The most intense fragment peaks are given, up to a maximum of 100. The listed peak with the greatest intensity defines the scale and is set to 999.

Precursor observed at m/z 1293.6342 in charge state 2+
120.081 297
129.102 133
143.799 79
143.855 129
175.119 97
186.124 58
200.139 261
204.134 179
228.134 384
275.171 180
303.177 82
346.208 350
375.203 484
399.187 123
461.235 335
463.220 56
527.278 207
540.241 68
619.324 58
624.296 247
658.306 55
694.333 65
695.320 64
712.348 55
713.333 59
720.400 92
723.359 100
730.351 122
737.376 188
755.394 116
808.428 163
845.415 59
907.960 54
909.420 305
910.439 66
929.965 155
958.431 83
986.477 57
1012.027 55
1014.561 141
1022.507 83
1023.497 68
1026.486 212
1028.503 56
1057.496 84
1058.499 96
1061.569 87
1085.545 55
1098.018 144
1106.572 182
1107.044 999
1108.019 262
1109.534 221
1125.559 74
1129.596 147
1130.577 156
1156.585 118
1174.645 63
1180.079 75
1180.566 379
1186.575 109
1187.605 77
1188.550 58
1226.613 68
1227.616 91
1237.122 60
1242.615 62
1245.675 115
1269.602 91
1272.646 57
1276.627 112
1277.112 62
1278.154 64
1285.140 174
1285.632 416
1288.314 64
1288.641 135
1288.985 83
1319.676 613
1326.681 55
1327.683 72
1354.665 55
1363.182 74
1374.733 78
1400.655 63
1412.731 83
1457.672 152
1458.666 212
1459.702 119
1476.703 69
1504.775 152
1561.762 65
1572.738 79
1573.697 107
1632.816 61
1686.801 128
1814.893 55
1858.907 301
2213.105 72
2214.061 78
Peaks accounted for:
b3+: 375.20
b2+: 228.13
y4+: 346.21
y5+: 461.24
imm. F: 120.08
a2+: 200.14
y6+: 624.30
y14+ 13C: 1458.67
y10+: 1026.49
int. PATEK: 527.28
y7+: 737.38
y3+: 275.17
y2+: 204.13
y8+: 808.43
y14+: 1457.67
b10+: 1129.60
y21-NH3++: 1098.02
b9+: 1014.56
y1-H2O+: 129.10
int. PATE: 399.19
y23-H2O++: 1227.62
y22++: 1180.08
y11+: 1125.56
y12+: 1226.61
y13+: 1400.66
y2-H2O+: 186.12
int. ALYD: 463.22
First choice: NLFPATEKLDGC(pam)TVSMALYDAAGK
Probability: 0.90
Theoretical neutral mass: 2585.2506 Da
Explained intensity: 36%
Taxon: Akkermansia muciniphila
Precursor neutral mass: 2585.254 Da
Order not shown by the fragments: N1-L2, P4-L9, S15-M16, G23-K24

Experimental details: Derived from Akkermansia muciniphila ATCC BAA-835. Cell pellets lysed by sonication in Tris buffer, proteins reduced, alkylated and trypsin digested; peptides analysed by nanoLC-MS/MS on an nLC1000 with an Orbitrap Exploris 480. Recorded for this sample: strain: MucT (ATCC BAA-835); material: cells; medium: basal medium; treatment: vehicle control; time: 12 h. Proteins were digested with trypsin. MS instrument: Orbitrap Exploris 480 | fragmentation: HCD.